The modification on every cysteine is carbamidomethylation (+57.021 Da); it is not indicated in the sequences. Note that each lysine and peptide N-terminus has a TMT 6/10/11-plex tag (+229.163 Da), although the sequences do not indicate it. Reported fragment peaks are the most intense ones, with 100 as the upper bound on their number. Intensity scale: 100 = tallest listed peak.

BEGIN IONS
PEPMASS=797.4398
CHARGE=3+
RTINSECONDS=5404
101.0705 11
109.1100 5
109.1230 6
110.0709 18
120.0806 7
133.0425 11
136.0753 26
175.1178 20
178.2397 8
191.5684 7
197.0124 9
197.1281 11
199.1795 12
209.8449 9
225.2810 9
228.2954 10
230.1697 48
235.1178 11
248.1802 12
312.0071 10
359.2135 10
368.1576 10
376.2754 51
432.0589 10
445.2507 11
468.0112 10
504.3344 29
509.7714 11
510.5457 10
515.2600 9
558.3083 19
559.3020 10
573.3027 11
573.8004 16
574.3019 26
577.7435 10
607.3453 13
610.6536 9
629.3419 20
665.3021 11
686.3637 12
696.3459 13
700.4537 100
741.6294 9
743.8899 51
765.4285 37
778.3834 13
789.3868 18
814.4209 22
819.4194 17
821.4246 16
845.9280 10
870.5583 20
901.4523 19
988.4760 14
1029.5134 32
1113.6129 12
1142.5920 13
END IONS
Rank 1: EAQAGQSQISYQGLPVQK (confidence 0.99)
Modified residues: only the fixed ones
Mass error: -1.3 ppm
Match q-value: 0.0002
Source protein: Latent transforming growth factor beta binding protein 1 (LTBP1, A0ABI7WTN2)
Order taken from the database: A2-Q3, S10-Q12, G13-L14, P15-V16
Ions assigned: 101.0705 imm Q | 136.0753 imm Y | 230.1697 intact tag | 359.2135 b1 | 376.2754 y1 | 504.3344 y2 | 558.3083 b3 | 629.3419 b4 | 686.3637 b5 | 700.4537 y4 | 814.4209 b6 | 870.5583 y6 | 901.4523 b7 | 1029.5134 b8 | 1142.5920 b9

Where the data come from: Origin (species): Felis catus. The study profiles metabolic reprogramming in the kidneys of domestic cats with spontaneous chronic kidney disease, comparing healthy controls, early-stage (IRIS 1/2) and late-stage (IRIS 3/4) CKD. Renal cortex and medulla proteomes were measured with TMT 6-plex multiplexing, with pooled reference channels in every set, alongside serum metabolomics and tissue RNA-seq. Conditions of this sample: material: kidney cortex. Proteins were digested with trypsin. Note that the instrument was Orbitrap Fusion Lumos.